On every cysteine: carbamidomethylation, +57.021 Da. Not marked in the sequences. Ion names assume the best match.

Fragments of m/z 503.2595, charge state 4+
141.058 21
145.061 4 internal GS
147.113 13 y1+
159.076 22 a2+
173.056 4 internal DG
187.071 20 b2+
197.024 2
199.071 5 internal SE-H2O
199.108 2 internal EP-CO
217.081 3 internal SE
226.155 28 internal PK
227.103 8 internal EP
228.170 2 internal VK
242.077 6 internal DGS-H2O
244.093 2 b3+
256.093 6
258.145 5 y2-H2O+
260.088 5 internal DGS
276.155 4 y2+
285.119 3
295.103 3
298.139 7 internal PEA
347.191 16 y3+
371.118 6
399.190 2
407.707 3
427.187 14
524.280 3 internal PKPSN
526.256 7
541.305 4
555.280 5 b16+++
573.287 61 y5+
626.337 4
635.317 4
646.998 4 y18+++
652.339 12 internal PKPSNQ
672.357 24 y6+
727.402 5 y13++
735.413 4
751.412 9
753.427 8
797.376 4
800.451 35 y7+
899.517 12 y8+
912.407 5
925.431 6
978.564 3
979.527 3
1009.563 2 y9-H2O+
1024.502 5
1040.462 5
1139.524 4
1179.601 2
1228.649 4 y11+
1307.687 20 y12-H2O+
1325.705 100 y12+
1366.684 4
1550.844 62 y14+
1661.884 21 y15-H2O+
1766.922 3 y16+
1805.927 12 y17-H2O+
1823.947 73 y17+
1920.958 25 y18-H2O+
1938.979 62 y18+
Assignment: ADGSEPKPSNQVKVPEAEK
Estimated confidence: near certain, 99%
Molecular formula: C85H140N24O32; Error: +1.2 ppm; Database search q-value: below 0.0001; Species: Sordaria macrospora

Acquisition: The analysed material came from Sordaria macrospora. Conditions of this sample: strain: R19027 (wild type); genotype: wild type; genome: PRJNA391581; material: mycelium; time: 7 days; medium: BMM liquid medium; method: trypsin digestion, pH 8. Protease: trypsin.